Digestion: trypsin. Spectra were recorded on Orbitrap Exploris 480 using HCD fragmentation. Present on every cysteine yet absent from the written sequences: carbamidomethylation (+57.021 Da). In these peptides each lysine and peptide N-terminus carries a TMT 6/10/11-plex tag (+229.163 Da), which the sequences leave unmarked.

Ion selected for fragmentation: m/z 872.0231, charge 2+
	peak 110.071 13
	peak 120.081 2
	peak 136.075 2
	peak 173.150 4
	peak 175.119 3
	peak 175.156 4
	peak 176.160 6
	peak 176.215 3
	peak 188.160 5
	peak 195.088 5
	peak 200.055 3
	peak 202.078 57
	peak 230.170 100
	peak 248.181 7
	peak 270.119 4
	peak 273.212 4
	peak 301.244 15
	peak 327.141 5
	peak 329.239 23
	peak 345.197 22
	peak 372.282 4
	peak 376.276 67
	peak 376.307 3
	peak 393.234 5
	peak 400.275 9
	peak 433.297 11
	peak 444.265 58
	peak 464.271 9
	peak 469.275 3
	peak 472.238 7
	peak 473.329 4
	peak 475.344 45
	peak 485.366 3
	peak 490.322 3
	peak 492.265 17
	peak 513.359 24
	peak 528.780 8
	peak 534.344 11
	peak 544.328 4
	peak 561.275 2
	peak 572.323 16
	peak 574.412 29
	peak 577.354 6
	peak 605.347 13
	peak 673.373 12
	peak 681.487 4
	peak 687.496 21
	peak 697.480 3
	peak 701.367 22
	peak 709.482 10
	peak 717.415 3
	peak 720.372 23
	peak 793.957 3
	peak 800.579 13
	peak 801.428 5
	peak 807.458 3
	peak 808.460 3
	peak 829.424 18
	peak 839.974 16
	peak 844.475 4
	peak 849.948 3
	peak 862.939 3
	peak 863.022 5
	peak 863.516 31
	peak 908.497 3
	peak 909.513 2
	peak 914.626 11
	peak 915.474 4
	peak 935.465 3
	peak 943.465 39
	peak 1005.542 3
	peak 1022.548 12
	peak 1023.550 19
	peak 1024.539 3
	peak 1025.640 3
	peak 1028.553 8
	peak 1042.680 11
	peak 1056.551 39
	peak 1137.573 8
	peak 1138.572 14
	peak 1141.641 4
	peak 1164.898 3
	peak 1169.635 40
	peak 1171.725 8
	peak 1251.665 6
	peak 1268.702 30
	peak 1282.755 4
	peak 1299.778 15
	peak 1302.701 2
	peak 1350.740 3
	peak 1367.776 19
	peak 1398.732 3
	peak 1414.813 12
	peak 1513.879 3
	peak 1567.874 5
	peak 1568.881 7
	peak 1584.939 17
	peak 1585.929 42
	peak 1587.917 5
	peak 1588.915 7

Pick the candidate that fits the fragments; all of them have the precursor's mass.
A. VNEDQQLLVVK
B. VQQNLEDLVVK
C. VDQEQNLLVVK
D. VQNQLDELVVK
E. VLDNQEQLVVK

C: VDQEQNLLVVK.

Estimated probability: 0.99
Peak labels: 376.276 = y1, 475.344 = y2, 574.412 = y3, 687.496 = y4, 800.579 = y5, 914.626 = y6, 1042.680 = y7, 1171.725 = y8, 1299.778 = y9, 1414.813 = y10, 329.239 = b1, 444.265 = b2, 572.323 = b3, 701.367 = b4, 829.424 = b5, 943.465 = b6, 1056.551 = b7, 1169.635 = b8, 1268.702 = b9, 1367.776 = b10, 577.354 = y8-H2O++, 1282.755 = y9-NH3, 1251.665 = b9-NH3, 1350.740 = b10-NH3, 301.244 = a1, 544.328 = a3, 673.373 = a4, 801.428 = a5, 915.474 = a6, 1028.553 = a7, 1141.641 = a8, 863.022 = prec-H2O++, 863.516 = prec-NH3++, 469.275 = internal QNLL, 230.170 = whole tag